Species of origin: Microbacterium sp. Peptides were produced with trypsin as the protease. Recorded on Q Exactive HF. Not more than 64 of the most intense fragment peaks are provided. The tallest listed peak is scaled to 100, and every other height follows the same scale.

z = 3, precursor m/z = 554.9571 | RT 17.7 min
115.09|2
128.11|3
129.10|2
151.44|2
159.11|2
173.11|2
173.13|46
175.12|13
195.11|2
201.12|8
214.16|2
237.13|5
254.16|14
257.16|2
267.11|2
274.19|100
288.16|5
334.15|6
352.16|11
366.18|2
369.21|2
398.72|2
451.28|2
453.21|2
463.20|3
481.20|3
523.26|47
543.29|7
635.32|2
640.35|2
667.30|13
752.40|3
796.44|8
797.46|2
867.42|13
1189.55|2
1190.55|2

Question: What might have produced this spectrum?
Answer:
* TVSVEHVDPRPGDVR: 0.99

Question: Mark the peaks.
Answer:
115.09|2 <unassigned>
128.11|3 <unassigned>
129.10|2 <unassigned>
151.44|2 <unassigned>
159.11|2 <unassigned>
173.11|2 <unassigned>
173.13|46 <a2>
175.12|13 <y1>
195.11|2 <y3²⁺>
201.12|8 <b2>
214.16|2 <unassigned>
237.13|5 <internal HV>
254.16|14 <internal PR>
257.16|2 <y2-NH3>
267.11|2 <internal EH>
274.19|100 <y2>
288.16|5 <b3>
334.15|6 <unassigned>
352.16|11 <internal HVD>
366.18|2 <internal VEH>
369.21|2 <b4-H2O>
398.72|2 <y7²⁺>
451.28|2 <unassigned>
453.21|2 <internal SVEH>
463.20|3 <unassigned>
481.20|3 <internal EHVD>
523.26|47 <internal PRPGD>
543.29|7 <y5>
635.32|2 <b6-H2O>
640.35|2 <unassigned>
667.30|13 <unassigned>
752.40|3 <b7>
796.44|8 <y7>
797.46|2 <unassigned>
867.42|13 <b8>
1189.55|2 <unassigned>
1190.55|2 <unassigned>

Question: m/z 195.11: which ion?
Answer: Ion: y3²⁺. m/z: 195.11. Corresponds to the last 3 residues (DVR), charge 2+.

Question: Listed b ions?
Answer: b2, b3, b7 and b8.

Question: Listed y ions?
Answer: y1, y2, y3, y5 and y7.

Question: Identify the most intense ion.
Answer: m/z: 274.19 | Ion: y2 | Description: the last 2 residues (VR), charge 1+